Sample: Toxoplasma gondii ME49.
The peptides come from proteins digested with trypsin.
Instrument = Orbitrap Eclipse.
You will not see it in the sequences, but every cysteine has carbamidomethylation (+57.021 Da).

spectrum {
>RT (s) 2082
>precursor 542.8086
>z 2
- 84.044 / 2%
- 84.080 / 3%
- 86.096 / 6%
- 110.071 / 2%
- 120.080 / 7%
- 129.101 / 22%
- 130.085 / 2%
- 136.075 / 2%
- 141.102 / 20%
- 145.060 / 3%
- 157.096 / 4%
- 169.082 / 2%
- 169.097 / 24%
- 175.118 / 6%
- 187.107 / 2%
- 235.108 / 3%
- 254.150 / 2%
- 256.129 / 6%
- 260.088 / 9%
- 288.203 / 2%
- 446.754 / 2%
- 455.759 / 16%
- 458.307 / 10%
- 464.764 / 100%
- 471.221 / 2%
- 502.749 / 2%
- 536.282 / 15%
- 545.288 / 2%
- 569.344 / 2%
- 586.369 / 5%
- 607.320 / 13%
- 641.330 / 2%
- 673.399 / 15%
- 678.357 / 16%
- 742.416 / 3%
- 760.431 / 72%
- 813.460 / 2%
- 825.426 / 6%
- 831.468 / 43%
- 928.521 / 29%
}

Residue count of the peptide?
The peptide is 11 residues long.

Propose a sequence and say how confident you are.
GVPASSQGILR (high)

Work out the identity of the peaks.
464.764: y9^2, 760.431: y7, 831.468: y8, 928.521: y9, 169.097: int. PA, 129.101: a2, 141.102: int. PA-CO, 455.759: y9-H2O^2, 673.399: y6, 458.307: y4, 86.096: immonium L/I, 175.118: y1, 256.129: int. PAS, 586.369: y5, 157.096: b2, 742.416: y7-H2O, 813.460: y8-H2O, 288.203: y2, 84.044: immonium Q-NH3, 254.150: b3, 471.221: int. PASSQ, 569.344: y5-NH3
Another precursor seems to contribute: SGDFAAPTYR [z=2] - 145.060: b2, 260.088: b3, 536.282: y4, 607.320: y5, 678.357: y6, 825.426: y7